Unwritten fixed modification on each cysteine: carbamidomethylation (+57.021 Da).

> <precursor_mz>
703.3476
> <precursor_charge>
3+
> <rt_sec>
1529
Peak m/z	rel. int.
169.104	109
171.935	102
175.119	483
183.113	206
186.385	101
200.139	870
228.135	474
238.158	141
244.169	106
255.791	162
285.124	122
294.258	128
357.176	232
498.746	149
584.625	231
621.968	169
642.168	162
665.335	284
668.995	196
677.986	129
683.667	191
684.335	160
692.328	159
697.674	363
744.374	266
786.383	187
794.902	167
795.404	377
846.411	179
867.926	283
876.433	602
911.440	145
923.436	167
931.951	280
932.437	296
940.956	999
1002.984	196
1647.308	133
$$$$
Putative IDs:
* NLEYTSENRNWQEIRR: good
Chemical formula: C89H138N30O30
Monoisotopic mass: 2107.0195 Da
Error: +0.7 ppm
Bonds covered: 6 of 15
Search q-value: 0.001
Protein: coproporphyrinogen oxidase (Fjoh_0950, A5FLD4)
Protein's organism: Flavobacterium johnsoniae
Measured neutral mass: 2107.021 Da
Stretches of unproven order: S6-R15
Peak identities: 175.119 y1 | 744.374 y11 2+ | 794.902 y12 2+ | 876.433 y13 2+ | 584.625 y13 3+ | 940.956 y14 2+ | 665.335 y15 3+ | 228.135 b2 | 357.176 b3 | 786.383 y12-NH3 2+ | 867.926 y13-NH3 2+ | 931.951 y14-H2O 2+ | 932.437 y14-NH3 2+ | 200.139 a2 | 697.674 precursor-NH3 3+

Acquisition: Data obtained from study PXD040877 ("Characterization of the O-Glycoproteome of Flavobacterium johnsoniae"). Species of origin: Flavobacterium johnsoniae UW101. Sample conditions: strain: UW101; extract: SDS-PAGE gel bands, trypsin digest. Peptides were generated by digestion with trypsin. Mass spectrometer used: Orbitrap Fusion Lumos.